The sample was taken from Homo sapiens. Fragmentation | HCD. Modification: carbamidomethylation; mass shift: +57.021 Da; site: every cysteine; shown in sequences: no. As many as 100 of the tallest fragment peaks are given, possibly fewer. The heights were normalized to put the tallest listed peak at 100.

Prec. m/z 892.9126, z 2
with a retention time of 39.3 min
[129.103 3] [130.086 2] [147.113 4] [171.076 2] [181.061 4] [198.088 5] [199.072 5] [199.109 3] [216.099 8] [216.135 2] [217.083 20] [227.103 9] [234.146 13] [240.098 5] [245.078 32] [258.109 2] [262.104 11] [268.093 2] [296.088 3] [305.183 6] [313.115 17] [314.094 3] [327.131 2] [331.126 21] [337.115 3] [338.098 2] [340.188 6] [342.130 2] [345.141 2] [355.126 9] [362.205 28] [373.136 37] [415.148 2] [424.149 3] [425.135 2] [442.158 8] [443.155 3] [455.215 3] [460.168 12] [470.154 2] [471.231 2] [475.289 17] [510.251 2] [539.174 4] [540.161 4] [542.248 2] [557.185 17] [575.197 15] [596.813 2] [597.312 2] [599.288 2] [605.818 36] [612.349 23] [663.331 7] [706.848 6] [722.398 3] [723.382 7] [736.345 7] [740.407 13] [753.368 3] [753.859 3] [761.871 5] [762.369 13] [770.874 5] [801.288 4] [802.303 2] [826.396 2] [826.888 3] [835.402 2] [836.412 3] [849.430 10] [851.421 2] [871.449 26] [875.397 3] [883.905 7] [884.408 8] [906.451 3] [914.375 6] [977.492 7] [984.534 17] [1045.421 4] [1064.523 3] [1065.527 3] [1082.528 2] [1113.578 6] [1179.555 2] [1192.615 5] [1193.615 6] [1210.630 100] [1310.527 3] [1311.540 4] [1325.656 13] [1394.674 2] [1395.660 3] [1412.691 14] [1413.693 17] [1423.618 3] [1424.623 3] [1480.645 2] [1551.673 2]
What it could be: {"DEQSDPELMQHLGASK": "99%"}
Elemental formula: C73H117N21O29S; Mass error: +3.3 ppm; Backbone bonds with an ion: 15 of 15; Protein match: GTP cyclohydrolase 1 feedback regulatory protein (GCHFR, P30047); Protein positions: 21-36
Explained peaks: 129.103 y1-H2O; 130.086 y1-NH3; 147.113 y1; 198.088 internal QS-H2O; 199.109 internal PE-CO; 216.099 internal QS; 216.135 y2-H2O; 217.083 a2; 227.103 internal PE; 234.146 y2; 240.098 internal EQ-H2O; 245.078 b2; 258.109 internal EQ; 305.183 y3; 313.115 internal QSD-H2O; 331.126 internal QSD; 340.188 internal PEL; 342.130 internal DPE; 345.141 a3; 355.126 b3-H2O; 362.205 y4; 373.136 b3; 442.158 b4-H2O; 455.215 internal DPEL; 460.168 b4; 471.231 internal PELM; 475.289 y5; 510.251 internal LMQH; 557.185 b5-H2O; 575.197 b5; 596.813 y11-H2O++; 597.312 y11-H2O++ iso1; 599.288 internal PELMQ; 605.818 y11++; 612.349 y6; 663.331 y12++; 706.848 y13++; 722.398 y7-H2O; 723.382 y7-NH3; 736.345 internal PELMQH; 740.407 y7; 761.871 y14-H2O++; 762.369 y14-NH3++; 770.874 y14++; 801.288 b7; 826.396 y15-H2O++; 826.888 y15-NH3++; 835.402 y15++; 871.449 y8; 883.905 prec-H2O++; 884.408 prec-H2O++ iso1; 914.375 b8; 984.534 y9; 1045.421 b9; 1113.578 y10; 1192.615 y11-H2O; 1193.615 y11-H2O iso1; 1210.630 y11; 1310.527 b11; 1311.540 b11 iso1; 1325.656 y12; 1394.674 y13-H2O; 1395.660 y13-NH3; 1412.691 y13; 1413.693 y13 iso1; 1423.618 b12; 1424.623 b12 iso1; 1480.645 b13; 1551.673 b14